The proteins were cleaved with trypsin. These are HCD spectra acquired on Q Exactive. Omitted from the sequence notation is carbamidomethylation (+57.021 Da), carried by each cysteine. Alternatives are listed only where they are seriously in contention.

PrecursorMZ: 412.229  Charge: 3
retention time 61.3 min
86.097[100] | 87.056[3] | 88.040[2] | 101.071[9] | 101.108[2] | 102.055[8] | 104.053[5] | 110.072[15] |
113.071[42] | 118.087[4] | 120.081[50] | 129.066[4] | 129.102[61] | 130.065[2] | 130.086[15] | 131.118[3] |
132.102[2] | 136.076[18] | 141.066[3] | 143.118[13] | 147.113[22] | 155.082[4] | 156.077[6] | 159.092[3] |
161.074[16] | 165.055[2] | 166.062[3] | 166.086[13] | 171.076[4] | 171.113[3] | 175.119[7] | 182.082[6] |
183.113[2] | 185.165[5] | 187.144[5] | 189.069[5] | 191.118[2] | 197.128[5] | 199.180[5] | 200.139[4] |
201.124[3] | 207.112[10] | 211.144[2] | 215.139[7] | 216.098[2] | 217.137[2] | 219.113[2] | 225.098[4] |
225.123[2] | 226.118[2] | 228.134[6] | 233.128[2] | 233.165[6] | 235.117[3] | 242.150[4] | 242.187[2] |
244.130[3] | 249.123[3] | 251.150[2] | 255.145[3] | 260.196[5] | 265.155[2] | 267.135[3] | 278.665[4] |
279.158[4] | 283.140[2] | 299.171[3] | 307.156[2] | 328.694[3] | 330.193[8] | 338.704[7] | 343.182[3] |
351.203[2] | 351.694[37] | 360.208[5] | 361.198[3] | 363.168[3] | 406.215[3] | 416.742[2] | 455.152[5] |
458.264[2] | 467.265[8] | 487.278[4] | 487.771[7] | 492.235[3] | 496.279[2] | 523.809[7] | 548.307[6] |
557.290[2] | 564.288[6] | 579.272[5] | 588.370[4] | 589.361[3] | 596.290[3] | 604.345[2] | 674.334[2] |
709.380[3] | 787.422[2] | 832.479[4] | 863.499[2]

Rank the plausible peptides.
{"GMLTDKDTLIK": "very strong, 99%"}

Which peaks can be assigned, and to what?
{"imm L/I": 86.10, "imm D": 88.04, "imm K": 101.11, "imm M": 104.05, "y1-H2O": 129.10, "y1-NH3": 130.09, "y1": 147.11, "a2": 161.07, "y3 2+": 187.14, "b2": 189.07, "y2-H2O": 242.19, "y2": 260.20, "y7 2+": 416.74, "y8-H2O 2+": 458.26, "y8 2+": 467.27, "y9 2+": 523.81, "y5": 589.36, "y7": 832.48}